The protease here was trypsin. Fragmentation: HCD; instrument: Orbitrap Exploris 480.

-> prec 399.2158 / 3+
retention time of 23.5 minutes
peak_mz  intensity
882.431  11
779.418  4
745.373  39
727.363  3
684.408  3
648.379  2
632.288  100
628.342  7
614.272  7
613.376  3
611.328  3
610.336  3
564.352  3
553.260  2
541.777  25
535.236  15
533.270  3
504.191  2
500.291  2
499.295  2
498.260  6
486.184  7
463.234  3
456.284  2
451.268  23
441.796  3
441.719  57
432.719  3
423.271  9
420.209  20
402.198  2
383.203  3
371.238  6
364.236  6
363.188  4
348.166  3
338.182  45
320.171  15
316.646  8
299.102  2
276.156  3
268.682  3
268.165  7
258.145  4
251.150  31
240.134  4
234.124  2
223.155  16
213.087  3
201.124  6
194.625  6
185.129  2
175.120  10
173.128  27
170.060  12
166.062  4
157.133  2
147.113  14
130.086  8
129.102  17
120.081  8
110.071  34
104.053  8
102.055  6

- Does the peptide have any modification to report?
  No, none.

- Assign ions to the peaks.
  [(102.055, "immonium E"), (110.071, "immonium H"), (129.102, "y1-H2O"), (130.086, "y1-NH3"), (147.113, "y1"), (173.128, "a2"), (201.124, "b2"), (213.087, "int(PD)"), (223.155, "int(IH-CO)"), (251.150, "int(IH)"), (258.145, "y2-H2O"), (276.156, "y2"), (316.646, "y6^2"), (320.171, "int(SIH-H2O)"), (338.182, "int(SIH)"), (363.188, "y3"), (364.236, "int(IHL)"), (402.198, "y4-H2O"), (420.209, "y4"), (423.271, "a4"), (432.719, "y8-H2O^2"), (441.719, "y8^2"), (451.268, "b4"), (486.184, "int(PDGSE)"), (498.260, "y9^2"), (533.270, "y10-NH3^2"), (535.236, "y5"), (541.777, "y10^2"), (564.352, "b5"), (632.288, "y6"), (727.363, "y7-H2O"), (745.373, "y7"), (882.431, "y8")]

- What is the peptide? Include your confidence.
  LSIHLPDGSEK (almost certain, 99%)

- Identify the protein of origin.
  FHA domain containing protein (Amuc_0726, B2UQ28), residues 4 to 14.

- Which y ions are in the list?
  y1, y2, y3, y4, y5, y6, y7, y8, y9 and y10.

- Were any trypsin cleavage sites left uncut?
  The peptide contains none.